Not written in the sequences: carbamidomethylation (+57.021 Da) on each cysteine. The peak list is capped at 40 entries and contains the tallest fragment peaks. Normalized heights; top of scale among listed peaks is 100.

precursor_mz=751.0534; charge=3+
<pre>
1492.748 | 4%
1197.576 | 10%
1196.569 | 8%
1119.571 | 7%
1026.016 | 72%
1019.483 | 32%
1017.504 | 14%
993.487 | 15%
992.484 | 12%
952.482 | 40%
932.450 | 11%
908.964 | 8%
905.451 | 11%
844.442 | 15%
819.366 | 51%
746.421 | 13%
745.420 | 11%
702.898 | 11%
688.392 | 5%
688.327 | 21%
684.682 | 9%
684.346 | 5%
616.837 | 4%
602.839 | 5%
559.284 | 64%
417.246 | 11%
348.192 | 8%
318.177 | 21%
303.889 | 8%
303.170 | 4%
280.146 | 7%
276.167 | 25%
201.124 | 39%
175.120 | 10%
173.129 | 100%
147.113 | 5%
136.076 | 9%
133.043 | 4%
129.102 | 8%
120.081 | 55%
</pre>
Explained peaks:
120.081 imm F
173.129 a2
175.120 y1
201.124 b2
276.167 y2
280.146 y5^2
348.192 b3
559.284 y5
616.837 b11^2
684.346 y18^3
684.682 y18^3+i
688.327 y6
819.366 y7
844.442 y15^2
908.964 y16^2
932.450 y8
952.482 y17^2
1017.504 y18-NH3^2
1019.483 y9
1026.016 y18^2
Match: SIFSESRKPTVSIMEPGETR [99%]
Chemical formula: C96H159N27O33S | Calculated monoisotopic mass: 2250.1314 Da | Error: +3.1 ppm | Explained intensity: 76% | Source protein: Tripartite motif-containing protein 29 (TRIM29, Q14134) | Taxon: Homo sapiens | Order not fixed by the main ion series: S1-I2, S6-V11, P16-E18

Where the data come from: Organism of origin: Homo sapiens. Recorded for this sample: material: stimulated saliva; extract: LysC and trypsin digest; method: nano-LC C18 reversed phase, Q Exactive HF, top12 DDA HCD. Peptides were produced with trypsin as the protease. Fragmentation mode: HCD.